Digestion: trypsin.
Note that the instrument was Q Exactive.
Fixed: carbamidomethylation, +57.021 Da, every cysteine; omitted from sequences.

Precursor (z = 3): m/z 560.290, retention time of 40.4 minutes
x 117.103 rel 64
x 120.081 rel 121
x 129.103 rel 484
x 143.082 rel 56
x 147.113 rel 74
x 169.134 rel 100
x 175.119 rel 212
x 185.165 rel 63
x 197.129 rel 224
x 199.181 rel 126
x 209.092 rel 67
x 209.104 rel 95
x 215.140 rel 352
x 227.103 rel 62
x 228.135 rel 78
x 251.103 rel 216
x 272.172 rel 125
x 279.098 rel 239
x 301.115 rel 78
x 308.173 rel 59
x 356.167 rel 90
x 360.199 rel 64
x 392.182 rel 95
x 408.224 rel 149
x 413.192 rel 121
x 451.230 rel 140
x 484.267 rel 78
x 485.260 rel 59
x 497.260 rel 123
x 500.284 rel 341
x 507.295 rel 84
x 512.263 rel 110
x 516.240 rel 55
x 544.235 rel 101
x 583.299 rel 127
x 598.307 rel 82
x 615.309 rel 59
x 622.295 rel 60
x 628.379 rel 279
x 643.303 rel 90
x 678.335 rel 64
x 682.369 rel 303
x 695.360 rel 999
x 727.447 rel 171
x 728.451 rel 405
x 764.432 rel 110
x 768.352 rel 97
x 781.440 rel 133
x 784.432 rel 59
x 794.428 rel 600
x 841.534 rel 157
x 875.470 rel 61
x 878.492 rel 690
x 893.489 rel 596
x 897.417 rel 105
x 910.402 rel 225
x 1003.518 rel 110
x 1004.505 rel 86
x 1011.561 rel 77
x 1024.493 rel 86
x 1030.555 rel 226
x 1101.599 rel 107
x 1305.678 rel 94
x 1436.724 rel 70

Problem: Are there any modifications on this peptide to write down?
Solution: No modifications to list.

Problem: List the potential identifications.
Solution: ELMGFAHVVPTHQGR (99%)

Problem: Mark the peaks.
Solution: {"695.360": "y6", "794.428": "y7", "893.489": "y8", "215.140": "a2", "1030.555": "y9", "175.119": "y1", "497.260": "y4", "120.081": "imm(F)", "413.192": "int GFAH", "1101.599": "y10", "768.352": "b7-H2O", "1305.678": "y12", "356.167": "b3-H2O", "598.307": "y5", "1436.724": "y13", "360.199": "y3", "678.335": "y6-NH3", "308.173": "int AHV"}

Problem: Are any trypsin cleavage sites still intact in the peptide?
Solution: It has none.

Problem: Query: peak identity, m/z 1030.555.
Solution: The ion observed at m/z 1030.555 is y9. It represents the last 9 residues (HVVPTHQGR), charge 1+.

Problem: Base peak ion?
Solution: m/z 695.360 is labelled y6, which refers to the last 6 residues (PTHQGR), charge 1+.

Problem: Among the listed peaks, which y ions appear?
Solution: y1, y3, y4, y5, y6, y7, y8, y9, y10, y12 and y13.